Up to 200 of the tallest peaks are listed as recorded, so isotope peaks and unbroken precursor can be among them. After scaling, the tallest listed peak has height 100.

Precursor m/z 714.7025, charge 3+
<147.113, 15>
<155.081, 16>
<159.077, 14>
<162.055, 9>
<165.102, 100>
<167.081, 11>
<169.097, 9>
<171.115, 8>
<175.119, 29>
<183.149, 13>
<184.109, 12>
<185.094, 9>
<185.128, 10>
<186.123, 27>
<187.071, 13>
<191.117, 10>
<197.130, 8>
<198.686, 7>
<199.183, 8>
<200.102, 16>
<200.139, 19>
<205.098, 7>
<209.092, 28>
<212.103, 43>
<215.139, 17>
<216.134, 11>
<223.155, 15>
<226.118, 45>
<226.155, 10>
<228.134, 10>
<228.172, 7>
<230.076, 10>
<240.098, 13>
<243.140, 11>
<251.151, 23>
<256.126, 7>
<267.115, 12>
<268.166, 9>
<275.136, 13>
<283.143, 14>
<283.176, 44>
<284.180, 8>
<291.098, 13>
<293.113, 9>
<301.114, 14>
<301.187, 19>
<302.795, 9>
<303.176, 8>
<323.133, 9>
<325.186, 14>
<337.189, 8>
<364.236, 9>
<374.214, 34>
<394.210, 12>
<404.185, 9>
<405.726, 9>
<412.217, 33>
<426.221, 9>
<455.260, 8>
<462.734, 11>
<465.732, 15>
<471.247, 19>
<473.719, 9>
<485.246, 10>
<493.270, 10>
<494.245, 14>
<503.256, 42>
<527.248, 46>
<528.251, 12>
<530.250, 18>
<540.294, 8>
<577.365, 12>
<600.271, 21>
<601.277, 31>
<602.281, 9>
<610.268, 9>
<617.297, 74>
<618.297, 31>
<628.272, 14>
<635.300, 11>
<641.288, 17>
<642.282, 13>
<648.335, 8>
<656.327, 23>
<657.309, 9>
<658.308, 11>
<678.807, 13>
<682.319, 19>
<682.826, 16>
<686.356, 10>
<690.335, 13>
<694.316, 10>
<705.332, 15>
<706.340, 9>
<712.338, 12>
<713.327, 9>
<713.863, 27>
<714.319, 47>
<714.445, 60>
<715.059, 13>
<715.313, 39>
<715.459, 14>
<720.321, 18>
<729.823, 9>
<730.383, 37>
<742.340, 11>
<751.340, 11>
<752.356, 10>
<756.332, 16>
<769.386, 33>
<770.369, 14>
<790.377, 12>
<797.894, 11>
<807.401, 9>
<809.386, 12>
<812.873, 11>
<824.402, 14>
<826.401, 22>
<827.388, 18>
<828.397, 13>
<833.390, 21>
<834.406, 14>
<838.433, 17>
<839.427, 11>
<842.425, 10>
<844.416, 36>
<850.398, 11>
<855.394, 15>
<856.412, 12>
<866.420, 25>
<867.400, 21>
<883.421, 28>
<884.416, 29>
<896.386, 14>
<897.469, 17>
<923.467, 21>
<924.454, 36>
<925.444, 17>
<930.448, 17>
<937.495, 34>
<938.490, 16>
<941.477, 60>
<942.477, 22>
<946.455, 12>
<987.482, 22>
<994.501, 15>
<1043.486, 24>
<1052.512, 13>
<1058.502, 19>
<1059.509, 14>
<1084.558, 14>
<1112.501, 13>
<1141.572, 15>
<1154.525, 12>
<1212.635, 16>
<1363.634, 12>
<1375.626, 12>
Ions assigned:
ion	m/z
y(17)-H2O²⁺	941.477
b(9)	937.495
y(1)	175.119
y(5)-CH4SO	656.327
y(8)	987.482
y(6)	833.390
y(9)	1058.502
y(5)	720.321
a(2)	215.139
b(8)	838.433
y(7)	930.448
b(9) 13C	938.490
b(12)	1212.635
y(7)²⁺	465.732
y(9) 13C	1059.509
b(10)	1084.558
y(8)²⁺	494.245
y(3)	426.221
y(3)-NH3²⁺	205.098
Suggested sequence: LEDGRGPLVFAGPIFM[Oxidation]NHR
Probability: 0.90
Other candidates: -
Share of listed intensity explained: 14%
Backbone bonds with an ion: 9 of 18
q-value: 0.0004
Protein match: E3 ubiquitin-protein ligase MYCBP2 (Mycbp2, Q7TPH6)
Neutral mass: 2141.086 Da
Residues whose order the peaks leave open: L1-L8, F15-M16, N17-H18

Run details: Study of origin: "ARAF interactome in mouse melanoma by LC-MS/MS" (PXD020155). Derived from Mus musculus. Conditions of this sample: strain: NRAS-mutated mouse melanoma cells; material: cultured melanoma cells; medium: HAM F-12 with 10% fetal bovine serum; extract: anti-ARAF immunoprecipitation, on-bead tryptic digest. Cleavage enzyme: trypsin. MS2 spectra: HCD, acquired on Q Exactive HF-X.